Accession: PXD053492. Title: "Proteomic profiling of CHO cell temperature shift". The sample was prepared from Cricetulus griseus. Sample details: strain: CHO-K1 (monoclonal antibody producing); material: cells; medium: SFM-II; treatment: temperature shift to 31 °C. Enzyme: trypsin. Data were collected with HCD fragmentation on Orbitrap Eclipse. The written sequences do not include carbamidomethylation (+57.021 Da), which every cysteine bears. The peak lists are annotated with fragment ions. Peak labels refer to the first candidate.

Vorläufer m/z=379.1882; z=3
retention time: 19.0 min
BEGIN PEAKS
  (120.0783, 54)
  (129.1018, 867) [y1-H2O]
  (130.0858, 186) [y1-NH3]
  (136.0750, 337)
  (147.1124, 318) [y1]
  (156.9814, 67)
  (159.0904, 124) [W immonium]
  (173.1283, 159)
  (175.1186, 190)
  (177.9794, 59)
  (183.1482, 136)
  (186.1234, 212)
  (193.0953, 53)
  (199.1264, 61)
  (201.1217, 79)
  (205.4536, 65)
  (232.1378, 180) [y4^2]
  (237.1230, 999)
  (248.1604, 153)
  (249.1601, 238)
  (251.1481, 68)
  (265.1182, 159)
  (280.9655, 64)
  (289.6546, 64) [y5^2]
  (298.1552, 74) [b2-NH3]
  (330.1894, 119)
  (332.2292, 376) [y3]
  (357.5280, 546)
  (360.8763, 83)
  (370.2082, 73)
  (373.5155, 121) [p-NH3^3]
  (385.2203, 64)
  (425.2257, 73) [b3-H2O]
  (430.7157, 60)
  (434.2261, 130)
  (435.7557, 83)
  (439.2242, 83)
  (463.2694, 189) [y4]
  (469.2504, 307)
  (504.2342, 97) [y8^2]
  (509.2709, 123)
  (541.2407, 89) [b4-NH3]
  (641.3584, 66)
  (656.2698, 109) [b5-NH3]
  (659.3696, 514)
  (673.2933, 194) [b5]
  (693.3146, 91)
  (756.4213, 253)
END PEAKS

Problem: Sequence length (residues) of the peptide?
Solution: 9 residues in total.

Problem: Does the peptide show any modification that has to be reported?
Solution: No reportable modification.

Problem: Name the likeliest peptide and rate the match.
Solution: KWQDDMGKK
Certainty: confident
Other contenders: none in contention

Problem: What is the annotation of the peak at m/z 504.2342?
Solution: Assignment for m/z 504.2342: y8^2, i.e. the last 8 residues (WQDDMGKK), charge 2+.

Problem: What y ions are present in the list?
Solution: y1, y3, y4, y5 and y8.

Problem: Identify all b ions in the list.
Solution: b5.

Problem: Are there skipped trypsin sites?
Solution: The chain stayed uncut after K1 and K8, which makes 2.